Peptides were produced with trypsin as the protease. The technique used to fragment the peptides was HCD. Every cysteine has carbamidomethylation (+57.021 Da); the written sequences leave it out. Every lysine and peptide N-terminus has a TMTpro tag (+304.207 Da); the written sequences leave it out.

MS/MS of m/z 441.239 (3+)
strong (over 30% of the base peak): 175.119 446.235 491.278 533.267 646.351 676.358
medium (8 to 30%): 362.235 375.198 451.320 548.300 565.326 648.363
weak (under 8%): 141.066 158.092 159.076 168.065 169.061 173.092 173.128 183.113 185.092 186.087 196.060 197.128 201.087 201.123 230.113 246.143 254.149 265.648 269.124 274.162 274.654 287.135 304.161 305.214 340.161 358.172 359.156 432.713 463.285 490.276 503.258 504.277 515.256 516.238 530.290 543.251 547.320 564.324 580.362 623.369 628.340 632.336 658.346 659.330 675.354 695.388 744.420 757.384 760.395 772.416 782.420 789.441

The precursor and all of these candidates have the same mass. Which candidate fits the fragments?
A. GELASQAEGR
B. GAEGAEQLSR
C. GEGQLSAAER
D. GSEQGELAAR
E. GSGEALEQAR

C; GEGQLSAAER.

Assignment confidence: very strong
Ions assigned: int. SA-H2O at 141.066 | y1-NH3 at 158.092 | int. SA at 159.076 | int. AE-CO at 173.092 | int. LS-CO at 173.128 | y1 at 175.119 | int. LS-H2O at 183.113 | int. GQ at 186.087 | int. AE at 201.087 | int. LS at 201.123 | int. SAA at 230.113 | y2-NH3 at 287.135 | y2 at 304.161 | intact tag at 305.214 | y3-NH3 at 358.172 | int. SAAE at 359.156 | b1 at 362.235 | y3 at 375.198 | y4 at 446.235 | a2 at 463.285 | b2 at 491.278 | y5-H2O at 515.256 | y5-NH3 at 516.238 | b3-H2O at 530.290 | y5 at 533.267 | b3 at 548.300 | y6-H2O at 628.340 | y6 at 646.351 | a4 at 648.363 | b4-H2O at 658.346 | b4-NH3 at 659.330 | b4 at 676.358 | y7-NH3 at 757.384 | b5-NH3 at 772.416 | b5 at 789.441